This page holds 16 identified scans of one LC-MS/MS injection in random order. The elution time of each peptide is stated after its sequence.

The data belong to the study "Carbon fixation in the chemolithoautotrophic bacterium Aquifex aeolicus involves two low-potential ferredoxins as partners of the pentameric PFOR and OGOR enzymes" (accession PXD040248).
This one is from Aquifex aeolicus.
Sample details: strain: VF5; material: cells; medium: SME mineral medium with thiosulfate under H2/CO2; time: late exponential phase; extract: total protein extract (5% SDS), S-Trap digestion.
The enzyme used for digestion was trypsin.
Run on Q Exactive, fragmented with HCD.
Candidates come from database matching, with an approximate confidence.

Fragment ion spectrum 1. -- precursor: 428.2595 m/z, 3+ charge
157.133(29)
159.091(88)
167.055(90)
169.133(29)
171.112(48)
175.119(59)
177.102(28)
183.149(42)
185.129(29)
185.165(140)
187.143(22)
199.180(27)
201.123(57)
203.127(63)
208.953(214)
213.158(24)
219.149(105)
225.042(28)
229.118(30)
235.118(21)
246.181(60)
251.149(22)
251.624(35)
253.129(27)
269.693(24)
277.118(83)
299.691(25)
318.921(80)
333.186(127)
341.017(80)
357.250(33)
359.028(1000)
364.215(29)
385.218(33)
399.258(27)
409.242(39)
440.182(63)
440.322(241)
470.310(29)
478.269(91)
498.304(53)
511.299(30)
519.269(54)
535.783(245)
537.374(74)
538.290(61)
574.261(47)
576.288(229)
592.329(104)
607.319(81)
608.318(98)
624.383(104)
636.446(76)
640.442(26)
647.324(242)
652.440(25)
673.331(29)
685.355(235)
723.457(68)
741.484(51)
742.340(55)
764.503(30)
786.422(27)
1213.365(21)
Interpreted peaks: 175.119 y1 | 333.186 y3 | 519.269 y4 | 576.288 y5 | 647.324 y6 | 440.322 b4 | 537.374 b5 | 636.446 b6 | 764.503 b8 | 251.624 y4-NH3++ | 159.091 immonium W
Candidate: KVVLPVAGWGTR (99%)
Elution time: 90.1 minutes

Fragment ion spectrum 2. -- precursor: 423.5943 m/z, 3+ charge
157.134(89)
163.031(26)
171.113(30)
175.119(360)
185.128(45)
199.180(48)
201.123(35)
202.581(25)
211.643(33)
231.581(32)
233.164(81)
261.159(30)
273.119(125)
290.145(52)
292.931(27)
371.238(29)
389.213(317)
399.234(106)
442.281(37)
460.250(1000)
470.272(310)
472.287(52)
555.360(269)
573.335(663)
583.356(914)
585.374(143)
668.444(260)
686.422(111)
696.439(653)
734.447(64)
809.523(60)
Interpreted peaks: 175.119 y1 | 290.145 y2 | 389.213 y3 | 460.250 y4 | 573.335 y5 | 686.422 y6 | 399.234 b3 | 470.272 b4 | 583.356 b5 | 696.439 b6 | 809.523 b7 | 273.119 y2-NH3 | 371.238 a3 | 555.360 a5 | 668.444 a6 | 157.134 int(AL-CO) | 171.113 int(AV) | 185.128 int(AL)
Candidate: RLEALLLAVDR (99%)
Elution time: 115.6 minutes

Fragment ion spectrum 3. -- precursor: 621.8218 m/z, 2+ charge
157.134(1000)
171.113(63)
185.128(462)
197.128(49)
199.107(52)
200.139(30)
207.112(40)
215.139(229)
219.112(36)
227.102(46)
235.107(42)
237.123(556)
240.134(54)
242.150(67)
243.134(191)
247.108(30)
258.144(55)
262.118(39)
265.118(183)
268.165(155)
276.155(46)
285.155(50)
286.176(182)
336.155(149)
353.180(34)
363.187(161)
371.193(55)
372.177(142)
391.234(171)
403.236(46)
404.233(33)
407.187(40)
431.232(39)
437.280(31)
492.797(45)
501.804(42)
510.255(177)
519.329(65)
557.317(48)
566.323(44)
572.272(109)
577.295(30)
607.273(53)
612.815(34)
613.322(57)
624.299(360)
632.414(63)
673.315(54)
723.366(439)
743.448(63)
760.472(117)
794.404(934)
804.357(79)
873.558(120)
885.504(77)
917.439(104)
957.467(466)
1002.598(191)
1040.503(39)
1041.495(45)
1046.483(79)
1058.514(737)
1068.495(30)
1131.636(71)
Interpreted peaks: 276.155 y2 | 363.187 y3 | 510.255 y4 | 624.299 y5 | 723.366 y6 | 794.404 y7 | 957.467 y8 | 1058.514 y9 | 185.128 b2 | 286.176 b3 | 258.144 y2-H2O | 607.273 y5-NH3 | 353.180 y6-H2O++ | 1040.503 y9-H2O | 1041.495 y9-NH3 | 577.295 y10-H2O++ | 268.165 b3-H2O | 431.232 b4-H2O | 157.134 a2 | 612.815 parent-H2O++ | 171.113 int(AV) | 197.128 int(IT-H2O) | 207.112 int(YA-CO) | 215.139 int(IT) | 235.107 int(YA) | 237.123 int(TY-CO) | 247.108 int(TY-H2O) | 262.118 int(NF) | 265.118 int(TY) | 285.155 int(AVN) | 336.155 int(TYA)
Candidate: AITYAVNFSEK (99%)
Another precursor seems to contribute: TPELMYEYAK [z=2] - 199.107 b2 | 572.272 b5 | 673.315 y5 | 804.357 y6 | 917.439 y7 | 1046.483 y8
Elution time: 86.0 minutes

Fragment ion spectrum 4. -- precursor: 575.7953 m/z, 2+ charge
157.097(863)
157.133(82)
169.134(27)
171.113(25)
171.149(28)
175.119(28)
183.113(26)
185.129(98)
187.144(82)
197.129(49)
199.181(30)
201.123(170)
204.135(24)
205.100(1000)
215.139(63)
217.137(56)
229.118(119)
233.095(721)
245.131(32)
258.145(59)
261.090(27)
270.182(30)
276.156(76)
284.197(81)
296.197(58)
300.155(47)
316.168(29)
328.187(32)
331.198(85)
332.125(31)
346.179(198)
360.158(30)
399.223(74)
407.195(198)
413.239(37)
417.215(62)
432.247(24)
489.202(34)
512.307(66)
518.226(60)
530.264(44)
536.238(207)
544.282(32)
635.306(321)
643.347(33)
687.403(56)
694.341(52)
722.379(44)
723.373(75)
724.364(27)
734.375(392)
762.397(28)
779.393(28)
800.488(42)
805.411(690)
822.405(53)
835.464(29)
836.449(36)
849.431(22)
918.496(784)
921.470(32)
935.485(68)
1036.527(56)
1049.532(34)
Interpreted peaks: 276.156 y2 | 407.195 y3 | 536.238 y4 | 635.306 y5 | 734.375 y6 | 805.411 y7 | 918.496 y8 | 1049.532 y9 | 233.095 b2 | 346.179 b3 | 417.215 b4 | 258.145 y2-H2O | 518.226 y4-H2O | 205.100 a2 | 157.133 int(LA-CO) | 171.113 int(AV) | 185.129 int(LA) | 201.123 int(VE-CO) | 217.137 int(ML-CO) | 229.118 int(VE) | 245.131 int(ML) | 261.090 int(EM) | 270.182 int(AVV) | 284.197 int(LAV) | 316.168 int(MLA) | 328.187 int(VVE) | 360.158 int(VEM) | 399.223 int(AVVE) | 489.202 int(VEME)
Candidate: TMLAVVEMEK (99%)
Elution time: 97.1 minutes

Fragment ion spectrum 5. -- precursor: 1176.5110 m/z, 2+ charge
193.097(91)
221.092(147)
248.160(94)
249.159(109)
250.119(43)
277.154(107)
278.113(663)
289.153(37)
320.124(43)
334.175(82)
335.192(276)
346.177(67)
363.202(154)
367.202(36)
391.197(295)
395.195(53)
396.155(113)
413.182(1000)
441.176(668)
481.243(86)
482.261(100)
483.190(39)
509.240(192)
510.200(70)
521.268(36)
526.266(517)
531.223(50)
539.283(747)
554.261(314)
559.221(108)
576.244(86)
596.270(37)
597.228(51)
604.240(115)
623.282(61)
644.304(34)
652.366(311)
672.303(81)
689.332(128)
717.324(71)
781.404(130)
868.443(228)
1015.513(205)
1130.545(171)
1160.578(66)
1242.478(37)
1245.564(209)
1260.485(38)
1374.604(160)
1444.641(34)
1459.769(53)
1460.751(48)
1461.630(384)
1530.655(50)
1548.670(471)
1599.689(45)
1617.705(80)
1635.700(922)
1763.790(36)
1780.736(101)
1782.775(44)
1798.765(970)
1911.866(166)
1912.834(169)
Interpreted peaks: 248.160 y2 | 335.192 y3 | 482.261 y4 | 539.283 y5 | 652.366 y6 | 781.404 y7 | 868.443 y8 | 1015.513 y9 | 1130.545 y10 | 1245.564 y11 | 623.282 y11++ | 1374.604 y12 | 1461.630 y13 | 1548.670 y14 | 1635.700 y15 | 1798.765 y16 | 221.092 b2 | 278.113 b3 | 441.176 b4 | 554.261 b5 | 717.324 b6 | 521.268 y5-H2O | 1530.655 y14-H2O | 1617.705 y15-H2O | 193.097 a2 | 250.119 a3 | 413.182 a4 | 526.266 a5 | 689.332 a6 | 249.159 int(YI-CO) | 277.154 int(YI) | 334.175 int(GYI) | 391.197 int(GGYI)
Candidate: YGGYIYSSSEDDFSEIGFSTK (99%)
Elution time: 131.8 minutes

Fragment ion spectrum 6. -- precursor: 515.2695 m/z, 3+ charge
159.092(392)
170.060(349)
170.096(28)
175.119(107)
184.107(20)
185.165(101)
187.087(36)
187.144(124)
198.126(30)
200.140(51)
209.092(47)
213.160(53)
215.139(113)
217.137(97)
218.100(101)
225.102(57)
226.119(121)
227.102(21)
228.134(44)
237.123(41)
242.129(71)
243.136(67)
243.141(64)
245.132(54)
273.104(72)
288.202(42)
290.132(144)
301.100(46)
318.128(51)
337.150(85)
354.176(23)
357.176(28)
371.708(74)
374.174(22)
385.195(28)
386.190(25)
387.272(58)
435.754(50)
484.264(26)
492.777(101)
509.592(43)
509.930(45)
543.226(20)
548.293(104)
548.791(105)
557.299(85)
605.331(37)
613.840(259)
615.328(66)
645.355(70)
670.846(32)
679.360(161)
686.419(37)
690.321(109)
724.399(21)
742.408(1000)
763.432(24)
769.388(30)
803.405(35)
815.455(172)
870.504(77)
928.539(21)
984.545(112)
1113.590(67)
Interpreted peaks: 175.119 y1 | 288.202 y2 | 387.272 y3 | 645.355 y5 | 742.408 y6 | 371.708 y6++ | 870.504 y7 | 435.754 y7++ | 984.545 y8 | 492.777 y8++ | 1113.590 y9 | 557.299 y9++ | 613.840 y10++ | 679.360 y11++ | 318.128 b2 | 724.399 y6-H2O | 484.264 y8-NH3++ | 548.293 y9-H2O++ | 605.331 y10-NH3++ | 670.846 y11-NH3++ | 290.132 a2 | 509.592 parent-NH3+++ | 185.165 int(VI-CO) | 209.092 int(PE-H2O) | 213.160 int(VI) | 217.137 int(ML-CO) | 227.102 int(PE) | 245.132 int(ML) | 357.176 int(LEN) | 374.174 int(MLE) | 159.092 immonium W | 509.930 parent-NH3+++ isotope | 548.791 y9-H2O++ isotope
Candidate: WMLENKPEEVIR (99%)
Elution time: 94.0 minutes

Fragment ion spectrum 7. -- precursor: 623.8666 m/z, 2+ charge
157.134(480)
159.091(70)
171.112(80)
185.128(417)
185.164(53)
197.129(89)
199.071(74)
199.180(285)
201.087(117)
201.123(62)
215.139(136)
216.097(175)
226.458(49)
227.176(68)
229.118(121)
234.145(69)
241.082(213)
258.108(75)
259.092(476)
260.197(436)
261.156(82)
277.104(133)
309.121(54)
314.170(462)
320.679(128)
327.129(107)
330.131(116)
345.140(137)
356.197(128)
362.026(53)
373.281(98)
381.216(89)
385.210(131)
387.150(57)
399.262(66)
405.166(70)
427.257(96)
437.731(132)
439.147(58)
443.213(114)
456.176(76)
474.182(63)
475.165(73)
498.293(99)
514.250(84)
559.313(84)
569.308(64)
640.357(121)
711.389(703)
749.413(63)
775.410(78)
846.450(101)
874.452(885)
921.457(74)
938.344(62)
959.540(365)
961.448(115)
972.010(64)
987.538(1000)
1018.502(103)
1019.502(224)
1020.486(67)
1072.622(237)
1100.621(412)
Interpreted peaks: 260.197 y2 | 373.281 y3 | 640.357 b6 | 320.679 b6++ | 711.389 b7 | 874.452 b8 | 437.731 b8++ | 987.538 b9 | 1100.621 b10 | 959.540 a9 | 1072.622 a10
Candidate: RAQNVAAYLIK (99%)
Elution time: 70.9 minutes

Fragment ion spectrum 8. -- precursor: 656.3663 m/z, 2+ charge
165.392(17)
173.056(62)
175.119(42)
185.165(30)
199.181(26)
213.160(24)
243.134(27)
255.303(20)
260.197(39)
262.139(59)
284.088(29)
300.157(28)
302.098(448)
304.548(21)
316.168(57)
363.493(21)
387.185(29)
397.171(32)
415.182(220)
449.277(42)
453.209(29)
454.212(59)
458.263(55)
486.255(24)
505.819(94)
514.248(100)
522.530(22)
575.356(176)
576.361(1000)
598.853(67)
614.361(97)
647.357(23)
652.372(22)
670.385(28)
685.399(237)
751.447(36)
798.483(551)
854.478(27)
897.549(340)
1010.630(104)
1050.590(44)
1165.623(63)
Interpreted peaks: 262.139 y2 | 458.263 y4 | 614.361 y5 | 685.399 y6 | 798.483 y7 | 897.549 y8 | 449.277 y8++ | 1010.630 y9 | 505.819 y9++ | 598.853 y11++ | 173.056 b2 | 302.098 b3 | 415.182 b4 | 514.248 b5 | 854.478 b8 | 1050.590 b10 | 1165.623 b11 | 284.088 b3-H2O | 397.171 b4-H2O | 387.185 a4 | 486.255 a5 | 647.357 parent-H2O++ | 185.165 int(LV-CO) | 213.160 int(LV) | 243.134 int(EL) | 300.157 int(GEL)
Candidate: DGELVLARPVDK (99%)
Elution time: 65.6 minutes

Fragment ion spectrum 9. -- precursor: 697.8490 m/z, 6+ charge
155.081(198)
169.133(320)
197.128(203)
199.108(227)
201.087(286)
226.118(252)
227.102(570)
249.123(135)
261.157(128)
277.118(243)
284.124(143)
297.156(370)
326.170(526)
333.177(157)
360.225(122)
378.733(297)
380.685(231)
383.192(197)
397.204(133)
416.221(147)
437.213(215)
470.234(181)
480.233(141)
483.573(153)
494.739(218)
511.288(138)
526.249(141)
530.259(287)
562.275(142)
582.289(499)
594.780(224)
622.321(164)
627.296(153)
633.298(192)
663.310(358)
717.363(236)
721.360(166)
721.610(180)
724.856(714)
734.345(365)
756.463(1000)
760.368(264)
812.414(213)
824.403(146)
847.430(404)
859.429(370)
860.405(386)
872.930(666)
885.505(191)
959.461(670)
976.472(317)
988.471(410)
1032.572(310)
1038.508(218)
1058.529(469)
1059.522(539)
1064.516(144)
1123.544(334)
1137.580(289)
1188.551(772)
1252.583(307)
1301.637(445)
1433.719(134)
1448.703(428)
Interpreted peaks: 333.177 y3 | 470.234 y4 | 633.298 y5 | 734.345 y6 | 847.430 y7 | 976.472 y8 | 1123.544 y9 | 562.275 y9++ | 1252.583 y10 | 1448.703 y12 | 724.856 y12++ | 483.573 y12+++ | 824.403 y15++ | 872.930 y16++ | 582.289 y16+++ | 437.213 b4 | 663.310 b6 | 760.368 b7 | 380.685 b7++ | 859.429 b8 | 988.471 b9 | 494.739 b9++ | 530.259 b10++ | 1188.551 b11 | 594.780 b11++ | 1301.637 b12 | 155.081 int(PG) | 169.133 int(PV-CO) | 197.128 int(PV) | 199.108 int(PE-CO) | 201.087 int(EA) | 226.118 int(PGA) | 227.102 int(PE) | 249.123 int(EF-CO) | 277.118 int(EF) | 284.124 int(PGE) | 297.156 int(PGAA) | 326.170 int(EPV) | 383.192 int(PGEV) | 526.249 int(PVEAE) | 627.296 int(PEVAET)
Candidate: GELHPEPVEAELPEVAETKPGEVPGAAPVEFELTYHGEK (99%)
Elution time: 128.9 minutes

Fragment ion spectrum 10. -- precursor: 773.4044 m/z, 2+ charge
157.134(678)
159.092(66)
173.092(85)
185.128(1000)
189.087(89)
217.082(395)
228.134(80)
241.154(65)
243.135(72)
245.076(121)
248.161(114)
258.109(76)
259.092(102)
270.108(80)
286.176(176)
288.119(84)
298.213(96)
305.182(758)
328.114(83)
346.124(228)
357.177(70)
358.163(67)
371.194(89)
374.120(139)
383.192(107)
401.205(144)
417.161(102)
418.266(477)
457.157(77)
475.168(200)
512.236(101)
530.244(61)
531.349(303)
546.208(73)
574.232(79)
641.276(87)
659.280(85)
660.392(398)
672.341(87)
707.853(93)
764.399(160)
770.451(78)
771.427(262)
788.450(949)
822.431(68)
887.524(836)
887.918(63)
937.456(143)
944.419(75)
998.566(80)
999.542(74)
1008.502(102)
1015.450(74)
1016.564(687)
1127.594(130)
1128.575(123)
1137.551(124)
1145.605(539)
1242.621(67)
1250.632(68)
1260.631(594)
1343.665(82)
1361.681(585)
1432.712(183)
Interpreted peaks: 248.161 y2 | 305.182 y3 | 418.266 y4 | 531.349 y5 | 660.392 y6 | 788.450 y7 | 887.524 y8 | 1016.564 y9 | 1145.605 y10 | 1260.631 y11 | 1361.681 y12 | 1432.712 y13 | 185.128 b2 | 286.176 b3 | 401.205 b4 | 530.244 b5 | 1015.450 b9 | 771.427 y7-NH3 | 999.542 y9-NH3 | 1127.594 y10-H2O | 1128.575 y10-NH3 | 1242.621 y11-H2O | 1343.665 y12-H2O | 672.341 y12-H2O++ | 707.853 y13-H2O++ | 383.192 b4-H2O | 512.236 b5-H2O | 641.276 b6-H2O | 157.134 a2 | 764.399 parent-H2O++ | 173.092 int(AT) | 189.087 int(TD-CO) | 217.082 int(TD) | 228.134 int(VQ) | 243.135 int(EL) | 245.076 int(DE) | 258.109 int(QE) | 259.092 int(EE) | 270.108 int(ATD-H2O) | 288.119 int(ATD) | 328.114 int(TDE-H2O) | 346.124 int(TDE) | 357.177 int(EVQ) | 358.163 int(EEV) | 371.194 int(QEL) | 374.120 int(DEE) | 417.161 int(ATDE) | 475.168 int(TDEE)
Candidate: LATDEEVQELLGTK (99%)
Elution time: 124.6 minutes

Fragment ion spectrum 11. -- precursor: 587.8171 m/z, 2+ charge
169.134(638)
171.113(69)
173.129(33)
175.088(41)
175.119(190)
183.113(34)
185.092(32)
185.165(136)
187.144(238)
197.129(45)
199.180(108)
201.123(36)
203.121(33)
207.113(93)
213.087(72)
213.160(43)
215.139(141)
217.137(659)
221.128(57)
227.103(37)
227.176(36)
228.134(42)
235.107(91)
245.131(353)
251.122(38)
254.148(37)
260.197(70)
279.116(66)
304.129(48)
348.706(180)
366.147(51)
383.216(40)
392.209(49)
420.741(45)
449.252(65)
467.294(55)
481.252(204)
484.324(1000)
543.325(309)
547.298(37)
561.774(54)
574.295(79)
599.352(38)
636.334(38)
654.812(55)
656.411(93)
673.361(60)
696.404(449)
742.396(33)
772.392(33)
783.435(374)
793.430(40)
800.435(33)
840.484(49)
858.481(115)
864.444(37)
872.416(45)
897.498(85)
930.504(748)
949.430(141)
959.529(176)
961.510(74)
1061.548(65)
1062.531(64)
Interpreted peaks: 175.119 y1 | 484.324 y4 | 599.352 y5 | 696.404 y6 | 348.706 y6++ | 783.435 y7 | 930.504 y8 | 1061.548 y9 | 245.131 b2 | 467.294 y4-NH3 | 383.216 y7-H2O++ | 217.137 a2 | 185.092 int(SP) | 185.165 int(LV-CO) | 207.113 int(FS-CO) | 213.087 int(PD) | 213.160 int(LV) | 235.107 int(FS) | 251.122 int(MF-CO) | 279.116 int(MF) | 366.147 int(MFS)
Candidate: LMFSPDPLVR (99%)
Elution time: 120.1 minutes

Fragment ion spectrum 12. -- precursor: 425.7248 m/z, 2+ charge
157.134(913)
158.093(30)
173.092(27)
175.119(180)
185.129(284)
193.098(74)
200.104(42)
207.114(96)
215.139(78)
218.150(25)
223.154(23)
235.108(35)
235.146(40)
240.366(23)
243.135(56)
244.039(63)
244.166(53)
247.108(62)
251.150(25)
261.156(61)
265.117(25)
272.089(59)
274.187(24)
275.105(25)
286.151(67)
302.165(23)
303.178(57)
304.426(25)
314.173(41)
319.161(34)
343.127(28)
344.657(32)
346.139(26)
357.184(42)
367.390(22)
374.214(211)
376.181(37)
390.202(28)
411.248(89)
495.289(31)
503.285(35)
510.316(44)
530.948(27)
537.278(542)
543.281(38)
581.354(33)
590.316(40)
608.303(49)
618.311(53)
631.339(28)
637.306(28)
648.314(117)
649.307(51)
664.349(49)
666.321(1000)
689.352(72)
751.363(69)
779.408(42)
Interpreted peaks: 175.119 y1 | 303.178 y2 | 374.214 y3 | 537.278 y4 | 666.321 y5 | 779.408 y6 | 390.202 y6++ | 185.129 b2 | 314.173 b3 | 158.093 y1-NH3 | 286.151 y2-NH3 | 648.314 y5-H2O | 157.134 a2 | 200.104 int(AQ) | 207.114 int(YA-CO) | 215.139 int(LE-CO) | 235.108 int(YA) | 243.135 int(LE)
Candidate: ALEYAQR (99%)
Elution time: 24.1 minutes

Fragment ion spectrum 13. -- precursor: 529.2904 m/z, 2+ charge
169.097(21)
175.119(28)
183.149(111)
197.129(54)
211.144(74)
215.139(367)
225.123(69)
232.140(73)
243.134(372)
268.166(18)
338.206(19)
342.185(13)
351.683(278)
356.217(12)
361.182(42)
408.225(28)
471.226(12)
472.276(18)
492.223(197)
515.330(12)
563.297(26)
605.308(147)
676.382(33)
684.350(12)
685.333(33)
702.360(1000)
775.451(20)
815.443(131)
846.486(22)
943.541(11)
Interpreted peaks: 175.119 y1 | 232.140 y2 | 361.182 y3 | 492.223 y4 | 605.308 y5 | 702.360 y6 | 351.683 y6++ | 815.443 y7 | 408.225 y7++ | 243.134 b2 | 356.217 b3 | 684.350 y6-H2O | 685.333 y6-NH3 | 225.123 b2-H2O | 338.206 b3-H2O | 215.139 a2 | 183.149 int(LP-CO) | 211.144 int(LP) | 342.185 int(PLM) | 471.226 int(PLME)
Candidate: ELLPLMEGR (99%)
Elution time: 107.3 minutes

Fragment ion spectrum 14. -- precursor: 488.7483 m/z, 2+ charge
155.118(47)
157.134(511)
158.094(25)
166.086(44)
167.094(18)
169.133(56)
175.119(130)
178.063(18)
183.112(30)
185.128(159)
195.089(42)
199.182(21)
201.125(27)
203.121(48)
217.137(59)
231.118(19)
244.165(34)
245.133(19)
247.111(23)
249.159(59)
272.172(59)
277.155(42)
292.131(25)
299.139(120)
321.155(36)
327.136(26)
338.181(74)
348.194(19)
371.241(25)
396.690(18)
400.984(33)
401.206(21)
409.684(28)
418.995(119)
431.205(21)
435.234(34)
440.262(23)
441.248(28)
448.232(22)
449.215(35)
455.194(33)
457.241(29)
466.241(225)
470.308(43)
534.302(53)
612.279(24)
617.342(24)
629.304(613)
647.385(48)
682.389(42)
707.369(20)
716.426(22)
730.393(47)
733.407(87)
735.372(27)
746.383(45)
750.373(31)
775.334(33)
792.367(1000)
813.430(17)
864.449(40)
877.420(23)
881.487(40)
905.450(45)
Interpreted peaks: 175.119 y1 | 338.181 y2 | 466.241 y3 | 629.304 y4 | 792.367 y5 | 396.690 y5++ | 905.450 y6 | 185.128 b2 | 348.194 b3 | 158.094 y1-NH3 | 321.155 y2-NH3 | 448.232 y3-H2O | 449.215 y3-NH3 | 612.279 y4-NH3 | 775.334 y5-NH3 | 157.134 a2 | 249.159 int(LY-CO) | 277.155 int(LY) | 292.131 int(YQ) | 299.139 int(YY-CO) | 327.136 int(YY) | 455.194 int(YYQ)
Candidate: ALYYQYR (99%)
Elution time: 61.5 minutes

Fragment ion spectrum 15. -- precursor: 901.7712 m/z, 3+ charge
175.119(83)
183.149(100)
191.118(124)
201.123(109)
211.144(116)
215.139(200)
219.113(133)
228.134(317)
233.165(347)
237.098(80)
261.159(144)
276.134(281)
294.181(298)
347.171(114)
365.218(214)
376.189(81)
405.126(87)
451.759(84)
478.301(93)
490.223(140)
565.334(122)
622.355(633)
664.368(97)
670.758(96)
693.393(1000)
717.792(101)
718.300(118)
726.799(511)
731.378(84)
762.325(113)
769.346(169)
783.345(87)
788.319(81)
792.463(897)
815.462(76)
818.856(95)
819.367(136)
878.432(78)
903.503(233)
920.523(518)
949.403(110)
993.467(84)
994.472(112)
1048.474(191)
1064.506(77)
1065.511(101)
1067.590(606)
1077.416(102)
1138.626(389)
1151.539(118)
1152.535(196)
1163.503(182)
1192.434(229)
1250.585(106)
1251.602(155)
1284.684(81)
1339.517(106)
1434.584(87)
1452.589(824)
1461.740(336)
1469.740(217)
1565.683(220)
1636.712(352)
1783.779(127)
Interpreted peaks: 294.181 y2 | 365.218 y3 | 478.301 y4 | 565.334 y5 | 622.355 y6 | 693.393 y7 | 792.463 y8 | 920.523 y9 | 1067.590 y10 | 1138.626 y11 | 261.159 b2 | 376.189 b3 | 949.403 b8 | 1048.474 b9 | 1163.503 b10 | 1452.589 b13 | 726.799 b13++ | 1565.683 b14 | 783.345 b14++ | 1636.712 b15 | 818.856 b15++ | 1783.779 b16 | 451.759 y9-H2O++ | 1434.584 b13-H2O | 717.792 b13-H2O++ | 233.165 a2 | 191.118 int(AF-CO) | 201.123 int(SL) | 219.113 int(AF) | 228.134 int(QV) | 276.134 int(FQ) | 347.171 int(AFQ) | 405.126 int(DSSD) | 718.300 b13-H2O++ isotope
Candidate: LFDGSYHEVDSSDIAFQVAGSLAFK (99%)
Elution time: 140.4 minutes

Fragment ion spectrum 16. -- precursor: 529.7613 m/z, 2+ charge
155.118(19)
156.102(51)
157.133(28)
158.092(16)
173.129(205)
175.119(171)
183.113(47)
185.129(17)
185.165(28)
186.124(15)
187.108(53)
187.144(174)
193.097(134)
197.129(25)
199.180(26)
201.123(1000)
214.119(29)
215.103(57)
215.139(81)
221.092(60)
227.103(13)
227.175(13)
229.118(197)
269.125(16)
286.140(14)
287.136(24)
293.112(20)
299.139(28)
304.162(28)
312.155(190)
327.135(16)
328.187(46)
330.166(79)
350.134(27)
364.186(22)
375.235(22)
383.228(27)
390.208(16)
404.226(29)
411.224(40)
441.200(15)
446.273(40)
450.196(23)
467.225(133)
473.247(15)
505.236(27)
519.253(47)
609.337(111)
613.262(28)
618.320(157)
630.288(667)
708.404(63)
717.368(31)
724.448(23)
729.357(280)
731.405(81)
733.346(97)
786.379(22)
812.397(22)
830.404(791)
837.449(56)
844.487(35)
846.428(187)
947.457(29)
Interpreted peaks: 175.119 y1 | 304.162 y2 | 467.225 y3 | 630.288 y4 | 729.357 y5 | 830.404 y6 | 229.118 b2 | 330.166 b3 | 158.092 y1-NH3 | 287.136 y2-NH3 | 450.196 y3-NH3 | 613.262 y4-NH3 | 812.397 y6-H2O | 312.155 b3-H2O | 411.224 b4-H2O | 201.123 a2 | 187.144 int(IT-CO) | 197.129 int(IT-H2O) | 215.139 int(IT) | 293.112 int(YE) | 299.139 int(YY-CO) | 327.135 int(YY) | 364.186 int(TVY)
Candidate: DITVYYER (99%)
Elution time: 77.1 minutes